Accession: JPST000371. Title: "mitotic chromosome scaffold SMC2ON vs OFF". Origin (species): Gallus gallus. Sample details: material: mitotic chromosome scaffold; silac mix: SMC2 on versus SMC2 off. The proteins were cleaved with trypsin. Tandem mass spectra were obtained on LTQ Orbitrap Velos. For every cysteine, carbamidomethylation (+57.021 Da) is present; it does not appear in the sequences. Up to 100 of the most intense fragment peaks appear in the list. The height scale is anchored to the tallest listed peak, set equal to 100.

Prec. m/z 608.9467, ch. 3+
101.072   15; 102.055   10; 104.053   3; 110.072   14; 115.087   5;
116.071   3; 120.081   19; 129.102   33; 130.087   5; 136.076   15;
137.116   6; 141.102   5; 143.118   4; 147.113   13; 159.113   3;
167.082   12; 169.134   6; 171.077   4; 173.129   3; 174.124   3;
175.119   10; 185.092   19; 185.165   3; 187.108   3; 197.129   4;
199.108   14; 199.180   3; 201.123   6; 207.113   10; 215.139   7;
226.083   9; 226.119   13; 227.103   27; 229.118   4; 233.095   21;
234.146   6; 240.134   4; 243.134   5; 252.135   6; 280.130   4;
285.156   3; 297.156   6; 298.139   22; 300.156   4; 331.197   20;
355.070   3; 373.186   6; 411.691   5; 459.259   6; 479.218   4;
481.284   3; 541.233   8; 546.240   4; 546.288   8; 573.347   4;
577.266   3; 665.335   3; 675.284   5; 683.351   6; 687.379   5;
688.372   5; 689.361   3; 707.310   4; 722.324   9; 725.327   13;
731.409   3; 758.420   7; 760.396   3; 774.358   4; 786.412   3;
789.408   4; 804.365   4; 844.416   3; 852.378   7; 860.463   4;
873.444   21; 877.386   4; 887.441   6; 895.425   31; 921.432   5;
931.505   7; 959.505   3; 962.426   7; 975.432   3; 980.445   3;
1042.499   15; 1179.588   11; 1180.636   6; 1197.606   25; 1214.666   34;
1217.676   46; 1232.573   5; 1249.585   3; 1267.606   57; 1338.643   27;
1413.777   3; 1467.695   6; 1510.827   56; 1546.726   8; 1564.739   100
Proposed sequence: EMPEAPQFPDHPSQSK
Match confidence: 98%
PTMs: none; Monoisotopic mass: 1823.8148 Da; Share of listed intensity explained: 44%; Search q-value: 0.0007; Neutral mass: 1823.818 Da; Order not fixed by the main ion series: E1-M2, P6-Q7, P9-D10, P12-Q14
Interpreted peaks: y14 1564.739 | y11 1267.606 | y1-H2O 129.102 | y8 895.425 | y12 1338.643 | internal PEA 298.139 | a2 233.095 | imm F 120.081 | imm Q 101.072 | y9 1042.499 | imm H 110.072 | y1 147.113 | a1 102.055 | internal PQFPDH 722.324 | y14-H2O 1546.726 | y5 546.288 | y6 683.351 | internal APQ 297.156 | internal PQF 373.186 | y2 234.146 | y13 1467.695 | y1-NH3 130.087 | y14-NH3++ 774.358 | internal PEA-H2O 280.130 | y6-H2O 665.335 | y10-NH3++ 577.266 | imm M 104.053 | y11-H2O 1249.585